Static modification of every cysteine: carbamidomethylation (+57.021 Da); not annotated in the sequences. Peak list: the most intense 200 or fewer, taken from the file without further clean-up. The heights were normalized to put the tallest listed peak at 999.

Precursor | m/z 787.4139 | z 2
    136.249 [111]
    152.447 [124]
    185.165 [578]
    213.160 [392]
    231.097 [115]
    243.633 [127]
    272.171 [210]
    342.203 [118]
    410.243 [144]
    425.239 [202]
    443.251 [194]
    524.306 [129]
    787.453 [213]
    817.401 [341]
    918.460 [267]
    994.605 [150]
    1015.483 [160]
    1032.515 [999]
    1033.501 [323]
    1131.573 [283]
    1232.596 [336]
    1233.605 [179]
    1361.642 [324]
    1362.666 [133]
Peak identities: y2 at 272.171; y7 at 817.401; y8 at 918.460; y9 at 1032.515; y10 at 1131.573; y12 at 1361.642; b2 at 213.160; b3 at 342.203; b4 at 443.251; y9-NH3 at 1015.483; b4-H2O at 425.239; b5-H2O at 524.306; a2 at 185.165; int ET at 231.097
Interpretation: VIETVNTSQQTTPR (0.99)
Molecular formula: C65H112N20O25 | Calculated mass: 1572.8107 Da | Precursor error: +1.6 ppm | Explained intensity: 70% | Precursor neutral mass: 1572.813 Da

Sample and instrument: The sample was digested using trypsin. Instrument = Q Exactive; fragmentation = HCD.